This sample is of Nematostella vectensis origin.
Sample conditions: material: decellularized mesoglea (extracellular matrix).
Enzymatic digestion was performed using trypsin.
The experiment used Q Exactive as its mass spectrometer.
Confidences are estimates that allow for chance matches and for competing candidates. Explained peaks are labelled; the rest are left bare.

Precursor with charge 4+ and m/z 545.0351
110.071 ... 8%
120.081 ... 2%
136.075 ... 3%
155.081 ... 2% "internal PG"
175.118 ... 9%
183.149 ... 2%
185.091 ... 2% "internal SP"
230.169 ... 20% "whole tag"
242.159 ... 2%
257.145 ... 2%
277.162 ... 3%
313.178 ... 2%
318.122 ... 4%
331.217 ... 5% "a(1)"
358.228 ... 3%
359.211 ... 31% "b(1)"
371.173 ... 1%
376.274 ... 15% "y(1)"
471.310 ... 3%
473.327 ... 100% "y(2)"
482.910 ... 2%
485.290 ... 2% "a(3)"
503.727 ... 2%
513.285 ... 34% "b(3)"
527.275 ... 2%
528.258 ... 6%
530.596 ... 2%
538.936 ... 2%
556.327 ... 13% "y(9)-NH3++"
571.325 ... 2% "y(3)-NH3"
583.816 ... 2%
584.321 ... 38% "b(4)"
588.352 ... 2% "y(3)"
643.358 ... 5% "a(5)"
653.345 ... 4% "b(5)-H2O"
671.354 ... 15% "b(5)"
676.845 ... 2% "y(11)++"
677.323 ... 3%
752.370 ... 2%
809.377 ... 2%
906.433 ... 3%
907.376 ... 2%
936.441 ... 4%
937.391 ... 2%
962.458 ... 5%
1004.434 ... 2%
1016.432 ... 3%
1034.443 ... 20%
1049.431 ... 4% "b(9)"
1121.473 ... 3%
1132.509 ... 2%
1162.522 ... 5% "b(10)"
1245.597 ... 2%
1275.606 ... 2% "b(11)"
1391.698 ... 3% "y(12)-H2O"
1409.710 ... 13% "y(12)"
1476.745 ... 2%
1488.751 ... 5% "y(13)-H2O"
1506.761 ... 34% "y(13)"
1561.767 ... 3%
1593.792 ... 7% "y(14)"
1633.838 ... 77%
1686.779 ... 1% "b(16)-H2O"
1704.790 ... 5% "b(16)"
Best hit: (tmt)-EPGASPGGELLLGGSDPK(tmt) and a calcium ion in place of two protons (+37.947 Da), position not fixed by the fragments (strong)
Protein match: Peptidase A1 domain-containing protein (NEMVEDRAFT_v1g81470, A7RH56); Position in protein: 197-214; Protein's organism: Nematostella vectensis